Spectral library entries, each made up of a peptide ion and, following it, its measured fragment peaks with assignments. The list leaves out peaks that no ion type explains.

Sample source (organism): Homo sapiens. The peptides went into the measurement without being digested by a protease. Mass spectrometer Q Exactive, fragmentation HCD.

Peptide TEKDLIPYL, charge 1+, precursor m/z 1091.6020
86.095 6 Imm-L/I
229.118 3 DL internal
244.129 6 KD internal
261.123 4 PY internal
342.202 7 DLI internal
357.213 5 KDL internal
359.193 4 b3
392.218 13 y3
456.208 4 b4-18
470.298 34 KDLI internal
474.220 17 b4
505.304 5 y4
559.313 4 a5
569.294 5 b5-18
587.304 39 b5
672.392 19 a6
682.377 13 b6-18
700.387 100 b6
797.443 3 b7
960.508 5 b8
1073.591 3 p-18
Conf.: secure

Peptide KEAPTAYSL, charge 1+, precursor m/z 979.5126
70.066 6 Imm-P
84.081 17 Imm-K-17
86.097 5 Imm-L/I
136.076 4 Imm-Y
199.108 4 PT internal
219.135 4 y2
252.133 7 APT-18 internal
258.144 4 b2
270.145 14 APT internal
329.182 10 b3
341.181 10 APTA internal
433.208 30 PTAY internal
509.276 4 b5-18
520.242 10 PTAYS internal
527.283 17 b5
570.325 5 a6
580.311 10 b6-18
598.320 52 b6
651.334 100 y6
722.370 43 y7
733.387 13 a7
743.370 14 b7-18
744.356 5 b7-17
761.382 85 b7
820.417 2 a8
830.401 9 b8-18
848.414 33 b8
851.414 4 y8
961.502 23 p-18
Conf.: secure

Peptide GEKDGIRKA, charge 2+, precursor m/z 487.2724
84.045 24 Imm-E-18
84.081 48 Imm-K-17
86.097 9 Imm-L/I
88.040 6 Imm-D
102.056 13 Imm-E
159.077 26 a2
187.071 21 b2
218.149 3 y2
244.129 4 KD internal
297.155 5 b3-18
374.250 5 y3
385.730 18 y7-17^2
394.243 100 y7^2
412.185 4 b4-18
430.193 28 b4
442.751 29 b8^2
449.755 4 y8-18^2
458.763 9 y8^2
478.273 34 p-18^2
478.765 26 p-17^2
544.357 73 y5
659.385 98 y6
787.478 26 y7
Conf.: probable

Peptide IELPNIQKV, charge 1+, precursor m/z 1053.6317
84.080 3 Imm-K-17
86.095 8 Imm-L/I
212.103 18 PN internal
242.150 5 IQ internal
243.134 9 b2
246.181 4 y2
257.160 6 QK internal
325.187 26 LPN internal
370.243 3 IQK internal
374.240 9 y3
438.272 8 LPNI internal
453.245 32 PNIQ internal
487.326 8 y4
549.303 7 b5-18
550.289 5 b5-17
567.316 26 b5
581.342 31 PNIQK internal
652.402 10 a6
663.375 6 b6-17
680.398 39 b6
698.419 100 y6
780.464 4 a7
791.431 6 b7-17
794.482 3 y7-17
808.456 22 b7
811.503 41 y7
936.560 7 b8
940.551 3 y8
1036.615 11 p-17
Conf.: secure